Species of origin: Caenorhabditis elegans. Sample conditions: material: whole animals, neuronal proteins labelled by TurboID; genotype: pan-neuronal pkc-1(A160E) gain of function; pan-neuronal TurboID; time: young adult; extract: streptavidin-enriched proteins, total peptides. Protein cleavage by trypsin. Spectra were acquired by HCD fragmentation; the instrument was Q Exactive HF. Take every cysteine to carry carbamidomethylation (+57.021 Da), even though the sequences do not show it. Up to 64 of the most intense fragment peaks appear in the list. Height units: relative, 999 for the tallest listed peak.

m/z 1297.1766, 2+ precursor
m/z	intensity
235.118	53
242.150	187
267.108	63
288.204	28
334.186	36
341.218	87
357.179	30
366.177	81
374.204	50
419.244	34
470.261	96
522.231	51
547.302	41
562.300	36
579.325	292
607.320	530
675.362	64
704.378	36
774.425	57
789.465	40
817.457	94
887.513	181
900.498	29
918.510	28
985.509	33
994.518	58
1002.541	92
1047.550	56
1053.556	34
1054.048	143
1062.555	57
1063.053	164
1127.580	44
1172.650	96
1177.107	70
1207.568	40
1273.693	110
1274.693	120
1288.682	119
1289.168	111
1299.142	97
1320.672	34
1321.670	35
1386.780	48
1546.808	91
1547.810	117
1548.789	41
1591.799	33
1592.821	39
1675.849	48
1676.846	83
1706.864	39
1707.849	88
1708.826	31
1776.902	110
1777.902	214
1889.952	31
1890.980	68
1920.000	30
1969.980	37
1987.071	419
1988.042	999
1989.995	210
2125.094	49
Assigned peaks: y2 288.20; y3 419.24; y4 547.30; y5 675.36; y6 774.43; y7 887.51; y8 1002.54; y10 1172.65; y11 1273.69; y12 1386.78; y13 1546.81; y14 1675.85; y15 1776.90; y18^2 1062.56; b2 242.15; b3 341.22; b4 470.26; b5 607.32; b6 704.38; b7 817.46; b8 918.51; b9 1047.55; b10 1207.57; b11 1320.67; b14 1591.80; y8-17 985.51; y18-18^2 1053.56; y18-17^2 1054.05; b8-18 900.50; a5 579.33; a7 789.47; HP internal 235.12; EH internal 267.11; QVE internal 357.18; VEH internal 366.18; y11+i 1274.69; b11+i 1321.67; y13+i 1547.81; y14+i 1676.85; y15+i 1777.90
Interpretation: LQVEHPITECITGIDIVQQMLR
ID confidence: 0.99
Mass error: -0.7 ppm
Explained intensity: 56%
Bonds covered: 18 of 21
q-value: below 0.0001
Species: Caenorhabditis elegans
Neutral mass: 2592.339 Da